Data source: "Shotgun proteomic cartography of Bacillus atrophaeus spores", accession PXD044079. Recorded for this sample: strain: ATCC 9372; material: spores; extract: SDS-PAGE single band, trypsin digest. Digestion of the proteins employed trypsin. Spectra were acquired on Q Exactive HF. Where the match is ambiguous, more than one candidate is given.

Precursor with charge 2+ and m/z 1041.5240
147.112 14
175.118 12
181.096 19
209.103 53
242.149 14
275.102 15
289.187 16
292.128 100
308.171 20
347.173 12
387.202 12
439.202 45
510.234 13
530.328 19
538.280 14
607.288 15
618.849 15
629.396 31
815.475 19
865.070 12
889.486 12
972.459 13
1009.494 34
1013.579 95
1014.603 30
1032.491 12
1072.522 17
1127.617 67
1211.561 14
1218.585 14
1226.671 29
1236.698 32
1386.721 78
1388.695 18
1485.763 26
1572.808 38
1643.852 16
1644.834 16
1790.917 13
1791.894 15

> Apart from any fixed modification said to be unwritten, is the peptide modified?
Yes, the following: carbamidomethylation on C7.

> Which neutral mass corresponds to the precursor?
2081.033 Da [(m/z − 1.00728) × 2].

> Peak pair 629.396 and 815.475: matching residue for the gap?
That is a gap of 186.079, so it matches tryptophan (W) (residue mass 186.079).

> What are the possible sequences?
YQFASVC[Carbamidomethyl]VNPTWVQLAAK [0.99]

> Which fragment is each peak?
147.11: y1+, 242.15: int(QL), 275.10: b2-NH3+, 289.19: y3+, 292.13: b2+, 347.17: int(QFA), 387.20: int(TWV), 439.20: b3+, 510.23: b4+, 530.33: y5+, 629.40: y6+, 815.48: y7+, 1013.58: y9+, 1127.62: y10+, 1226.67: y11+, 1386.72: y12+, 1572.81: y14+, 1643.85: y15+, 1790.92: y16+

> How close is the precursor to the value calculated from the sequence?
Referenced to the computed m/z of 1041.5275, the error is -3.4 ppm.

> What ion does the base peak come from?
Assignment for m/z 292.128: b2+, i.e. the first 2 residues (YQ), charge 1+.

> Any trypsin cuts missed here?
There are none.

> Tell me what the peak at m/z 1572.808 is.
It is y14+ at m/z 1572.808: the last 14 residues (SVCVNPTWVQLAAK), charge 1+.